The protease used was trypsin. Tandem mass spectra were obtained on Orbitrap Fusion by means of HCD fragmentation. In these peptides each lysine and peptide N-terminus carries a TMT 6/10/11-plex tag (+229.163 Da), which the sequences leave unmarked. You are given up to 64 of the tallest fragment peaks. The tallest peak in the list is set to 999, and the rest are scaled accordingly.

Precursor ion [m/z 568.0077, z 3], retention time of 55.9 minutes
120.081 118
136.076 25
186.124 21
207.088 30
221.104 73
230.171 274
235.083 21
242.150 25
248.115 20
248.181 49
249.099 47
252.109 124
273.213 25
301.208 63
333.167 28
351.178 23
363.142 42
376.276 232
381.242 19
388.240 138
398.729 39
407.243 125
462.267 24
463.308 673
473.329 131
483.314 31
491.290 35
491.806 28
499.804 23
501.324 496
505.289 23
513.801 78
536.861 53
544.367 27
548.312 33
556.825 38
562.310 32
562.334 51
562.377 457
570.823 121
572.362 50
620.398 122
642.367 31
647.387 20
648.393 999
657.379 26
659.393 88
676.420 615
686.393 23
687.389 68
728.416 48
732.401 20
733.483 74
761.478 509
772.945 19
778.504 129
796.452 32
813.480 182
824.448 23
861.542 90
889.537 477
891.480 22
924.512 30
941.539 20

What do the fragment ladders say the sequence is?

The precursor sits at m/z 568.0077 with charge 3+, so the neutral mass is 1701.001 Da.

The y-ion series, read from the C-terminus, with a start of 19.018 (water plus a proton):
y1 376.276: +357.258 = K(+229.16)
y2 463.308: +87.032 = S
y3 562.377: +99.069 = V
y4 676.420: +114.043 = N
y5 813.480: +137.060 = H
y6 941.539: +128.059 = Q
From the final y ion to the full peptide (MH+): 760.47 = residues not identified by this step

Beginning at a proton (1.007), read the b ions from the N-terminus:
b1 301.208: +300.201 = A with the terminal +229.16
b2 388.240: +87.032 = S
b3 501.324: +113.084 = L/I
b4 648.393: +147.069 = F
b5 761.478: +113.085 = L/I
b6 889.537: +128.059 = Q

Matched to ASLFLQHNVSK, 1700.998 Da calc. The ladders do not distinguish L from I.

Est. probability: 0.99
Peak annotations: b4 648.393; y2 463.308; y4 676.420; b5 761.478; b3 501.324; b6 889.537; y3 562.377; whole tag 230.171; y1 376.276; y5 813.480; b2 388.240; a3 473.329; y5++ 407.243; int(HN) 252.109; a4 620.398; b8++ 570.823; immonium F 120.081; a6 861.542; y4-NH3 659.393; b7++ 513.801; a5 733.483; b1 301.208; precursor-NH3+++ 562.334; y5-NH3++ 398.729; y5-NH3 796.452; b8-NH3++ 562.310; b3-H2O 483.314; y6-NH3 924.512; y3-H2O 544.367; a1 273.213; int(LQ) 242.150; y6-H2O++ 462.267; b7-NH3++ 505.289; int(HNV) 351.178; y6 941.539